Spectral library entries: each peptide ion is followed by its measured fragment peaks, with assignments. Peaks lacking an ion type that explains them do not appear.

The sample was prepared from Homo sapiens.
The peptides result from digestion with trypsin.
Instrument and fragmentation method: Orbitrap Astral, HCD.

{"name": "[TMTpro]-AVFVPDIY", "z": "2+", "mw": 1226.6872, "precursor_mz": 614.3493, "msms": [[120.082,10.0,"imm(F)"],[136.075,6.2,"imm(Y)"],[213.087,65.9,"internal PD"],[295.165,9.1,"y(2)"],[305.212,11.9,"cleaved tag"],[326.172,12.8,"internal PDI"],[348.259,5.7,"a(1)"],[376.251,32.2,"b(1)"],[475.319,58.0,"b(2)"],[507.247,9.9,"y(4)"],[594.388,4.9,"a(3)"],[622.386,100.0,"b(3)"],[693.465,16.5,"a(4)"],[721.460,57.6,"b(4)"],[933.533,21.4,"b(6)"]]}
Conf.: 0.90